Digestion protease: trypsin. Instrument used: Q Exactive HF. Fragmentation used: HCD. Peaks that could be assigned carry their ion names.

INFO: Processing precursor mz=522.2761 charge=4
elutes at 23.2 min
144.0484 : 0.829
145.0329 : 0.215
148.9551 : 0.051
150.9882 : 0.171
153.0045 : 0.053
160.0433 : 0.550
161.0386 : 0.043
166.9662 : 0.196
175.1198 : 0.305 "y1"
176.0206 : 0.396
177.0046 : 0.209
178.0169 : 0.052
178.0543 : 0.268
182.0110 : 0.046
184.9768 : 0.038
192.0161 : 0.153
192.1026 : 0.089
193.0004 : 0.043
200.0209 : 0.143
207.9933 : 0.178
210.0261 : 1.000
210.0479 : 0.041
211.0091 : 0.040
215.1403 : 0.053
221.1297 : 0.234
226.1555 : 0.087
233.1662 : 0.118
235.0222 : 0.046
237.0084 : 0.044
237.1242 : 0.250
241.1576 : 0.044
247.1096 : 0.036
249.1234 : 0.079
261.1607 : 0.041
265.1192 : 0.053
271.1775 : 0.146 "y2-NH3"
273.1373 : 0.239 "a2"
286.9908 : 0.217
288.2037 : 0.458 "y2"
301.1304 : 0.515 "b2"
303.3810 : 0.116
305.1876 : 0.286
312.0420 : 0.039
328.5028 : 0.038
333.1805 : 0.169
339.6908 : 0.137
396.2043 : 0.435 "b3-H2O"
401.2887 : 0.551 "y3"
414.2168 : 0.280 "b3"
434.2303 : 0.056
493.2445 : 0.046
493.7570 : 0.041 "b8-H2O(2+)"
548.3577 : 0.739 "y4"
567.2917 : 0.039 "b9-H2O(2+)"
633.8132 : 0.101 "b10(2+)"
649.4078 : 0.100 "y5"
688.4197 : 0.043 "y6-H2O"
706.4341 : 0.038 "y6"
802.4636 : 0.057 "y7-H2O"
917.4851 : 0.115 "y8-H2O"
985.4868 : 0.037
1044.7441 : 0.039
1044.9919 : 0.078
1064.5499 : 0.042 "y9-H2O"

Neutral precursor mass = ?
That works out to 2085.075 Da: (m/z − 1.00728) × 4.

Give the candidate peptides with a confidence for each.
HYLPKTYTFDNGTFIIR
Certainty: 99%
Other candidates: nothing close

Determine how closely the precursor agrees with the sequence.
Compared with the calculated m/z (522.2744), the error amounts to +3.3 ppm.

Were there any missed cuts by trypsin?
Yes, 1: after K5.

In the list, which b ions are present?
b2, b3 and b10.